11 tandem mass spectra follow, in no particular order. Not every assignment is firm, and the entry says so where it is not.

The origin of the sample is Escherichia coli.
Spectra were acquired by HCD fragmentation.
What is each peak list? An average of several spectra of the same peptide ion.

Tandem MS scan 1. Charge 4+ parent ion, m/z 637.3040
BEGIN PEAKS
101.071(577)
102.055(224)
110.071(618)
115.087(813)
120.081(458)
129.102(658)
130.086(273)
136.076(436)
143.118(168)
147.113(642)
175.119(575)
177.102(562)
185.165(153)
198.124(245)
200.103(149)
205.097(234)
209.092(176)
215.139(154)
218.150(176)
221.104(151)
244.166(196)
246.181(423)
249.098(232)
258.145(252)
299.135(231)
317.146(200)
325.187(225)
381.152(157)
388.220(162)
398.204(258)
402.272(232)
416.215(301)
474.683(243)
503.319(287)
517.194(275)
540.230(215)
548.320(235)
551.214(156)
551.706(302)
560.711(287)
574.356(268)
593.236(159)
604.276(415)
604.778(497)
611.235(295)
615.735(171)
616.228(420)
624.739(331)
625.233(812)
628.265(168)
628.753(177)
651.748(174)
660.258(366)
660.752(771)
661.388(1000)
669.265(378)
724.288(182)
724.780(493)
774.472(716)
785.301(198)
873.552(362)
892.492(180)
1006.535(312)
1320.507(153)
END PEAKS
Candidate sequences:
- N[+0.9840]EHHHETM[+15.9949]SEAQPQVISATGVVK - 99%
Calculated mass: 2545.1867 Da
Bond coverage: 13 of 22
Stretches of unproven order: N1-E6, T7-M8, P13-V15, G20-V21
Assigned peaks:
101.07: immonium Q
102.06: immonium E
110.07: immonium H
129.10: y1-H2O
130.09: y1-NH3
147.11: y1
200.10: int(AQ)
246.18: y2
258.15: int(TGV)
317.15: int(SATG)
325.19: int(PQV)
402.27: y4
503.32: y5
517.19: b8++
551.71: b9-H2O++
560.71: b9++
574.36: y6
616.23: b10-H2O++
625.23: b10++
651.75: b11-H2O++
660.75: b11++
661.39: y7
724.78: b12++
774.47: y8
785.30: b6

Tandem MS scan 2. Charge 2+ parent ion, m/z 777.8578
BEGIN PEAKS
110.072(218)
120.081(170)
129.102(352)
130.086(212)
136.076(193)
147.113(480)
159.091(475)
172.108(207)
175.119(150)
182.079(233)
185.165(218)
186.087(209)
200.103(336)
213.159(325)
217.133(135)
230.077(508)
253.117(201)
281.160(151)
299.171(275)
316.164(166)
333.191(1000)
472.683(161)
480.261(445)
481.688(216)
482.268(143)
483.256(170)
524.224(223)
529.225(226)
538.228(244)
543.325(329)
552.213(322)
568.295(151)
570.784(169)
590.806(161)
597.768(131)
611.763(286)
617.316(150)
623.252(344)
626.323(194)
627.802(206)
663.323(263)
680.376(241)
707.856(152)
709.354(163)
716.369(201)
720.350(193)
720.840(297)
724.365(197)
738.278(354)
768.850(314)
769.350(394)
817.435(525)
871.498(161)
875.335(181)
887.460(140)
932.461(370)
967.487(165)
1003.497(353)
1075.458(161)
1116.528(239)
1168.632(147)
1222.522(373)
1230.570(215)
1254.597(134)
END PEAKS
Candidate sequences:
- N[+0.9840]NAGGHAN[+0.9840]HSLFWK - 70%
- NN[+0.9840]AGGHAN[+0.9840]HSLFWK - 30%
Assigned peaks (top candidate):
110.07: immonium H
120.08: immonium F
129.10: y1-H2O
130.09: y1-NH3
147.11: y1
159.09: immonium W
186.09: int(NA)
230.08: b2
316.16: y2-NH3
333.19: y2
472.68: b10-H2O++
480.26: y3
481.69: b10++
524.22: a6
529.23: b11-H2O++
538.23: b11++
552.21: b6
570.78: y9++
611.76: b12++
623.25: b7
627.80: y11++
663.32: y12++
680.38: y5
720.35: y13++
720.84: y13++ iso1
738.28: b8
768.85: precursor-H2O++
769.35: precursor-NH3++
817.44: y6
875.34: b9
932.46: y7
1003.50: y8
1075.46: b11
1222.52: b12
1254.60: y11

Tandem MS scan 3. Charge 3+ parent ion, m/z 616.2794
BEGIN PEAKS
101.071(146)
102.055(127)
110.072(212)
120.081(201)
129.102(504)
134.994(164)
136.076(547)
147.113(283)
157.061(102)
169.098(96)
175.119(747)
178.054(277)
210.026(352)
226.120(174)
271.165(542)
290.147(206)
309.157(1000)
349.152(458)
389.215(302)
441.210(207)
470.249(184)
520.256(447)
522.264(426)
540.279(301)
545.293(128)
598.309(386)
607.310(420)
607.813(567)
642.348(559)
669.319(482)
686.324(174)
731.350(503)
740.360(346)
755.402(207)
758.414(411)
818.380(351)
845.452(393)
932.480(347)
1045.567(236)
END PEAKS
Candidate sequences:
- NPQTVEASDSSNPMVDR - 99%
Calculated mass: 1845.8163 Da
Bond coverage: 11 of 16
Stretches of unproven order: N1-T4, S8-S10
Assigned peaks:
101.07: immonium Q
102.06: immonium E
175.12: y1
290.15: y2
309.16: y5++
389.22: y3
441.21: b4
520.26: y4
522.26: b5-H2O
540.28: b5
669.32: b6
731.35: y6
740.36: b7
818.38: y7

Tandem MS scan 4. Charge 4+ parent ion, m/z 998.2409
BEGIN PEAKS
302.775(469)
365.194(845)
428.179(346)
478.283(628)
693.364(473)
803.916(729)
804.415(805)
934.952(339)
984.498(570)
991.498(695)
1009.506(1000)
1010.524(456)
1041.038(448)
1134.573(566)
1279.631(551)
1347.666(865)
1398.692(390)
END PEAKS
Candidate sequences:
- NHLLTNTNTWTPDSQWLVFDVRPSGASFTGETIER - 90%
Calculated mass: 3988.9344 Da
Bond coverage: 9 of 34
Stretches of unproven order: N1-L3, T5-N6, T7-T9, W10-T11, P12-W16, F19-D20, V21-R35
Assigned peaks:
365.19: b3
428.18: int(PDSQ)
478.28: b4
693.36: b6
803.92: y15++
804.42: y15++ iso1
934.95: y17++
984.50: y18++
991.50: b9-H2O
1009.51: b9
1010.52: b9 iso1
1041.04: y19++
1347.67: y24++

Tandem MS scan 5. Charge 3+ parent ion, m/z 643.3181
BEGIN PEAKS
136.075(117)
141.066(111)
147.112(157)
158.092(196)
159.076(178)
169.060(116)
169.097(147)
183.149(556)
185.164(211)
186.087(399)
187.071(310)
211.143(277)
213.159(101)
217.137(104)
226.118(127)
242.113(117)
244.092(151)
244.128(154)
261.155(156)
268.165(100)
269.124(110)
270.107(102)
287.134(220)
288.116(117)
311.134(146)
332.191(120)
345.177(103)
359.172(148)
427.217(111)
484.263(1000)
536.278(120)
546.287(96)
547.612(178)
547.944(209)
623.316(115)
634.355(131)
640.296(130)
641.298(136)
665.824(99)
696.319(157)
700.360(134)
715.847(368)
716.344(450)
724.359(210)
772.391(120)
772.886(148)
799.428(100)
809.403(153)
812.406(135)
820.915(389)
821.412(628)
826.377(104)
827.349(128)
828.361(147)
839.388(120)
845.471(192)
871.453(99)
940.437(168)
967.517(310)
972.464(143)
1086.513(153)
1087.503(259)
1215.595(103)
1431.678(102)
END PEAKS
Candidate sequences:
- NATPITN[+0.9840]KFTN[+0.9840]TSGFANK - 98%
Calculated mass: 1926.9323 Da
Bond coverage: 15 of 17
Stretches of unproven order: N1-A2, G14-F15
Assigned peaks:
147.11: y1
158.09: a2
169.06: b2-NH3
186.09: b2
244.13: y2-NH3
261.16: y2
269.12: b3-H2O
270.11: b3-NH3
287.13: b3
332.19: y3
345.18: int(TN[+0.9840]K)
427.22: int(PITN[+0.9840])
536.28: y5
547.94: y15+++
623.32: y6
665.82: y12++
696.32: b7-NH3
716.34: y13++
724.36: y7
772.89: y14++
812.41: y15-H2O++
821.41: y15++
839.39: y8
940.44: y9
1087.50: y10
1215.60: y11
1431.68: y13

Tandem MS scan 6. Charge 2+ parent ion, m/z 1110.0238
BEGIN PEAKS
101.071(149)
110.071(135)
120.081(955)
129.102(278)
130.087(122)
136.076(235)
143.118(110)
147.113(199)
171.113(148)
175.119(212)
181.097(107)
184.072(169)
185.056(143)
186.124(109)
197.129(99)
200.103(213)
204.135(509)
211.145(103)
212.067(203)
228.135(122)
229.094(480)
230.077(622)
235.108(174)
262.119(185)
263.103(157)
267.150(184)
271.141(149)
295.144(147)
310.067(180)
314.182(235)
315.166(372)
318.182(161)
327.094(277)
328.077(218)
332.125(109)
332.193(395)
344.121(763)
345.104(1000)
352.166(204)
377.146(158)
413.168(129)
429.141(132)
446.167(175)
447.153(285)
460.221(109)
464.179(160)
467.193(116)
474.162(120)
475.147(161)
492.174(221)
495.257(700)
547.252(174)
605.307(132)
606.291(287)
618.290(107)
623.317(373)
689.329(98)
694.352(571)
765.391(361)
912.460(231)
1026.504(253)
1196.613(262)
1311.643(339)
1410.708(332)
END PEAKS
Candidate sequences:
- NN[+0.9840]DFFGLVDGLNFAAQYQGK - 65%
- N[+0.9840]NDFFGLVDGLNFAAQYQGK - 35%
Assigned peaks (top candidate):
101.07: immonium Q
120.08: immonium F
129.10: y1-H2O
130.09: y1-NH3
136.08: immonium Y
143.12: int(GL-CO)
147.11: y1
171.11: int(GL)
186.12: y2-H2O
200.10: int(AQ)
204.14: y2
212.07: b2-H2O
228.14: int(LN)
230.08: b2
235.11: int(DF-CO)
262.12: int(NF)
263.10: int(DF)
267.15: int(FF-CO)
271.14: int(AAQ)
295.14: int(FF)
314.18: y3-H2O
315.17: y3-NH3
318.18: int(FGL)
327.09: b3-H2O
328.08: b3-NH3
332.19: y3
345.10: b3
352.17: int(FFG)
464.18: a4
467.19: int(DFFG)
474.16: b4-H2O
475.15: b4-NH3
492.17: b4
495.26: y4
606.29: y5-NH3
623.32: y5
694.35: y6
765.39: y7
912.46: y8
1026.50: y9
1196.61: y11
1311.64: y12
1410.71: y13

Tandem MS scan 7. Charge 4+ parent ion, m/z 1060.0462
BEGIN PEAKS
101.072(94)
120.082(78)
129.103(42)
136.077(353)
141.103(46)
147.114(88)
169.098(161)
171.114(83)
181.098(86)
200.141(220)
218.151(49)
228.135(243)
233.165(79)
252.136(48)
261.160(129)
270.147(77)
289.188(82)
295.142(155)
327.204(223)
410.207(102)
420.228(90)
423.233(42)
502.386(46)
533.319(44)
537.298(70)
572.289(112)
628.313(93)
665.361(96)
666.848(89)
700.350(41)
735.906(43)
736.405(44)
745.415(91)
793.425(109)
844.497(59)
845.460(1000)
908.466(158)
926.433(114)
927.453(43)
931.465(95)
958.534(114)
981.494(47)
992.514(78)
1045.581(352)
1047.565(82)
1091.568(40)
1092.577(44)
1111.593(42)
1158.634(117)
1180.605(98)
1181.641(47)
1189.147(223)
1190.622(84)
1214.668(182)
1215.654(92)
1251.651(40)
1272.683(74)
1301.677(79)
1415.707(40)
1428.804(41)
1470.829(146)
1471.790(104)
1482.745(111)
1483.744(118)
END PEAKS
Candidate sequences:
- NLVNMQGLQLTGYPATGTPPTIQQGAN[+0.9840]PTNISIPNTLMAAK - 80%
- NLVNMQGLQLTGYPATGTPPTIQQGANPTN[+0.9840]ISIPNTLMAAK - 10%
Assigned peaks (top candidate):
101.07: immonium Q
129.10: y1-H2O
136.08: immonium Y
141.10: int(PA-CO)
147.11: y1
169.10: int(PA)
171.11: int(GL)
200.14: a2
218.15: y2
228.14: b2
252.14: int(PAT-H2O)
270.15: int(PAT)
289.19: y3
327.20: b3
420.23: y4
423.23: y8++
533.32: y5
537.30: int(PPTIQ)
572.29: b5
628.31: int(PNTLMA)
665.36: int(PPTIQQ)
700.35: b6
735.91: y14++
736.41: y14++ iso1
793.43: y15++
845.46: y8
958.53: y9
981.49: b9-NH3
1045.58: y10
1092.58: y21++
1111.59: b10
1251.65: b12-H2O
1415.71: b13-NH3

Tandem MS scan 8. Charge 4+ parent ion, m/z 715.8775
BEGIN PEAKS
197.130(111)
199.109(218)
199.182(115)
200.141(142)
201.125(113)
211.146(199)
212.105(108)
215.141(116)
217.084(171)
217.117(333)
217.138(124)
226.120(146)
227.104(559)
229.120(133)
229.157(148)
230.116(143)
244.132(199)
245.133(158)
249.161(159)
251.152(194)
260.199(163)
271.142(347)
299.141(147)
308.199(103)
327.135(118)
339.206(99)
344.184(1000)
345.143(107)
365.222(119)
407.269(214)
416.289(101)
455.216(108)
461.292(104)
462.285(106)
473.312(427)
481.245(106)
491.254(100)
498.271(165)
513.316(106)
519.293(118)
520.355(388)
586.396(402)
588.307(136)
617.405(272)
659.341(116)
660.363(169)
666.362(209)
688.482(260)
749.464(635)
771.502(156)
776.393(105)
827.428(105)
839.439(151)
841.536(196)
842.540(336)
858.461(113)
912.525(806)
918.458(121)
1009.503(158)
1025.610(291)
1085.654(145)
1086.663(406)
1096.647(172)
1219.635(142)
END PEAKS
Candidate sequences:
- NGVNLFAGDKYAGLSEQALYYIGGVIK - 90%
Calculated mass: 2859.4807 Da
Bond coverage: 10 of 26
Stretches of unproven order: N1-V3, N4-L5, F6-Q17, G24-V25, I26-K27
Assigned peaks:
260.20: y2
271.14: b3
327.14: int(SEQ-H2O)
345.14: int(SEQ)
416.29: y4
473.31: y5
481.25: b5-NH3
498.27: b5
586.40: y6
749.46: y7
912.53: y8
918.46: b18++
1025.61: y9
1096.65: y10

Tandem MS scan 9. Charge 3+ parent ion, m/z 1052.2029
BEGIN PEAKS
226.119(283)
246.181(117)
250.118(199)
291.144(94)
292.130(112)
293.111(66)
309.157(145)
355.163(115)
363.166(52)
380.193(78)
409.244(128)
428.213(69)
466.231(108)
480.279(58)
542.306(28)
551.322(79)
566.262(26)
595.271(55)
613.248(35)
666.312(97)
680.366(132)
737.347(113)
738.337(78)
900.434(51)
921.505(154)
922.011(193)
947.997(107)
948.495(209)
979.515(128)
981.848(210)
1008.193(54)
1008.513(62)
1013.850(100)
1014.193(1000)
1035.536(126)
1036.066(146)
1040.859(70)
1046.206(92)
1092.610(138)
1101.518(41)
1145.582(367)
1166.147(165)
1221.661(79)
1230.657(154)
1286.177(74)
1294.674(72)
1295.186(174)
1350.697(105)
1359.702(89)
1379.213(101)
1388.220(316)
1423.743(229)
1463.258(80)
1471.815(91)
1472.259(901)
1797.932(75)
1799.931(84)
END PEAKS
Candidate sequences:
- NPPAGEEEFLLDLLTN[+0.9840]RVPPGVDEAAYVK - 99%
Calculated mass: 3153.5870 Da
Bond coverage: 18 of 28
Stretches of unproven order: L13-V18, P19-D23, V28-K29
Assigned peaks:
226.12: int(PAG)
246.18: y2
291.14: b3-H2O
292.13: b3-NH3
309.16: b3
355.16: int(PAGE)
363.17: b4-NH3
380.19: b4
409.24: y3
466.23: int(PPGVD)
480.28: y4
551.32: y5
566.26: b6
595.27: int(PPGVDE)
613.25: int(PAGEEE)
680.37: y6
922.01: y17++
979.52: y18++
981.85: y27+++
1014.19: y28+++
1036.07: y19++
1046.21: precursor-H2O+++
1092.61: y20++
1145.58: y11
1166.15: y21++
1221.66: y22-H2O++
1230.66: y22++
1286.18: y23-H2O++
1295.19: y23++
1350.70: y24-H2O++
1359.70: y24++
1379.21: y25-H2O++
1388.22: y25++
1423.74: y26++
1463.26: y27-H2O++
1472.26: y27++

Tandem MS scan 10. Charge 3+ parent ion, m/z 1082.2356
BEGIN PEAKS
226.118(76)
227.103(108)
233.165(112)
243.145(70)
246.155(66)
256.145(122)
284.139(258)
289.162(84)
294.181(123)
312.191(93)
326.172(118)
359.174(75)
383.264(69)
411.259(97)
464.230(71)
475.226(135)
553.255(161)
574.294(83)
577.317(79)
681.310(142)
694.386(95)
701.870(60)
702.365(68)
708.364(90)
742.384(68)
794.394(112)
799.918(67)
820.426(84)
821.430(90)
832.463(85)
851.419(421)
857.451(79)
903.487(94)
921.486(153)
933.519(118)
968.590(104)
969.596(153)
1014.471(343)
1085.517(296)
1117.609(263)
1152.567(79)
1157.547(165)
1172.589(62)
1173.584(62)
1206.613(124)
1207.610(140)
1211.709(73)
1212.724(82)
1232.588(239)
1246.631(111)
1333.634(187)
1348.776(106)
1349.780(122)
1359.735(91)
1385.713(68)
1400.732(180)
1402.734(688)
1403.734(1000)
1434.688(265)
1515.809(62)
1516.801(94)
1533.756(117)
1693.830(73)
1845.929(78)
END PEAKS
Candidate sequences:
- N[+0.9840]KPEAQFQLMN[+0.9840]LLSLLPVGTDIFVVGENR - 90%
Calculated mass: 3243.6850 Da
Bond coverage: 8 of 28
Stretches of unproven order: N1-L15, P17-V18, G19-D21, F23-V24, G26-E27, N28-R29
Assigned peaks:
226.12: b2-H2O
227.10: b2-NH3
289.16: y2
475.23: y4
574.29: y5
701.87: y13++
702.37: y13++ iso1
820.43: y7
933.52: y8
1206.61: y11
1207.61: y11 iso1
1402.73: y13
1403.73: y13 iso1
1515.81: y14
1516.80: y14 iso1

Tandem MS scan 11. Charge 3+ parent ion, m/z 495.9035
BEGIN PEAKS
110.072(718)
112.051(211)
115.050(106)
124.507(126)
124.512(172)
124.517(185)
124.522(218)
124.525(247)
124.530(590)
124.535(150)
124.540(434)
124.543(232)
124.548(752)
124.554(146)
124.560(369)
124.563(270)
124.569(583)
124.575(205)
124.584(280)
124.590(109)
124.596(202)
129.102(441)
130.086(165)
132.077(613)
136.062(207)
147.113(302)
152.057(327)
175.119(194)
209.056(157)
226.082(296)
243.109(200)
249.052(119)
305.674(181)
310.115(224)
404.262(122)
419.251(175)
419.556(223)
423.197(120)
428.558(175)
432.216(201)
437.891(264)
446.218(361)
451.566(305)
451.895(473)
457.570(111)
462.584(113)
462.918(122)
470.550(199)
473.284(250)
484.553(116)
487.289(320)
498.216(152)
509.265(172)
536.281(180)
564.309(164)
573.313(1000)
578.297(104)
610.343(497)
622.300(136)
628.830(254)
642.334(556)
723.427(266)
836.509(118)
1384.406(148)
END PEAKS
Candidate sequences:
- NQGDHLLH[+79.9663]STRK - 90%
Calculated mass: 1484.6885 Da
Bond coverage: 4 of 11
Stretches of unproven order: N1-Q2, G3-D4, H5-S9, T10-R11
Assigned peaks:
110.07: immonium H
129.10: y1-H2O
130.09: y1-NH3
147.11: y1
226.08: b2-NH3
243.11: b2
404.26: y3
473.28: y4-H2O
536.28: y8++
622.30: y10++